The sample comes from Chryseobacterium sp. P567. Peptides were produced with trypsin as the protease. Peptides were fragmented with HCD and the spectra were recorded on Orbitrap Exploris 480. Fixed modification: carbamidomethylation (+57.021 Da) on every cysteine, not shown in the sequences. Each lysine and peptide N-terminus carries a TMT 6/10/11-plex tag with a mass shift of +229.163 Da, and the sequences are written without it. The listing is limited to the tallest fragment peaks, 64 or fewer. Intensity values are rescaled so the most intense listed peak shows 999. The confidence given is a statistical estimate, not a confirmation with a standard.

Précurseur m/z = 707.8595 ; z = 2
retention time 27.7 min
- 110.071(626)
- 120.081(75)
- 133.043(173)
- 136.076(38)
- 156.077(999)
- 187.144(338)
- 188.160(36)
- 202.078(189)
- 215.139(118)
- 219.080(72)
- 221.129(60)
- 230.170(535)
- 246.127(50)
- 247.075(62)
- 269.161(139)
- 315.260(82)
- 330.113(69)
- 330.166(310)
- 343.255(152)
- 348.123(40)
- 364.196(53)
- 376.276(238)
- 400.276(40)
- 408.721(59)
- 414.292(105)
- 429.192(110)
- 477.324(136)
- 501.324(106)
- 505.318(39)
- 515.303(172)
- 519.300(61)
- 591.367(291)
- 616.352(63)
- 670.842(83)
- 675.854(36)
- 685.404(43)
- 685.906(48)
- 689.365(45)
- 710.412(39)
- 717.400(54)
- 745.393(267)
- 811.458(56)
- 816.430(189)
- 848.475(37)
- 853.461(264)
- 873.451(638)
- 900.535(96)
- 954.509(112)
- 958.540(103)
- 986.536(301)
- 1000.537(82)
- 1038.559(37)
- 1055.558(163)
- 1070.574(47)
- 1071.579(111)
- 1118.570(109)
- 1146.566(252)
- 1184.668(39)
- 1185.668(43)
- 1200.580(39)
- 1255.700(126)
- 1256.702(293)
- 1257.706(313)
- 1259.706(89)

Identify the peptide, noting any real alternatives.
GLDTEAGICIH
Match probability: 0.90
Could also be: none

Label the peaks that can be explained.
110.071 -> immonium H, 133.043 -> immonium C(cam), 156.077 -> y1, 230.170 -> intact tag, 269.161 -> y2, 330.166 -> int LDT, 400.276 -> b2, 429.192 -> y3, 515.303 -> b3, 616.352 -> b4, 717.400 -> a5, 745.393 -> b5, 816.430 -> b6, 873.451 -> b7, 958.540 -> a8, 986.536 -> b8, 1118.570 -> a9, 1146.566 -> b9

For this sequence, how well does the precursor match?
Theoretical m/z = 707.8635, thus error = -5.7 ppm.

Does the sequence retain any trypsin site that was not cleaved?
Zero.

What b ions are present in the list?
b2, b3, b4, b5, b6, b7, b8 and b9.